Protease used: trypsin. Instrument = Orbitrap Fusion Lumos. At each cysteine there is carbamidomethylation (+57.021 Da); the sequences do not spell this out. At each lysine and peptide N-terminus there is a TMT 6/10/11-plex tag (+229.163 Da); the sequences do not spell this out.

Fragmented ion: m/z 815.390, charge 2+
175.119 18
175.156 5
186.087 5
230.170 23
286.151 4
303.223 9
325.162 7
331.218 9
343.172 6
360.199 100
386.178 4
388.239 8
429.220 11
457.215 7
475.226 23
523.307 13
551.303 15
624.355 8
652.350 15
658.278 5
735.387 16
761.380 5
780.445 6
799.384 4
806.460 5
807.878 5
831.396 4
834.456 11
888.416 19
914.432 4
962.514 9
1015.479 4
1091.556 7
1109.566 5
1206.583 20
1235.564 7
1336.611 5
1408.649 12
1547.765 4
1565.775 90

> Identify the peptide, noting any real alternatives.
TGYTM(+15.99)VQEN(+0.98)GQR
Confidence: secure

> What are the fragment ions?
175.119 y1; 186.087 internal GQ; 230.170 intact tag; 286.151 y2-NH3; 303.223 a1; 331.218 b1; 343.172 y3-NH3; 360.199 y3; 388.239 b2; 457.215 y4-H2O; 475.226 y4; 523.307 a3; 551.303 b3; 624.355 a4; 652.350 b4; 735.387 b5-CH4SO; 799.384 b5; 831.396 y7; 834.456 b6-CH4SO; 914.432 y8-CH4SO; 962.514 b7-CH4SO; 1015.479 y9-CH4SO; 1091.556 b8-CH4SO; 1206.583 b9-CH4SO; 1235.564 y11-CH4SO

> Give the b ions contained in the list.
b1, b2, b3, b4 and b5.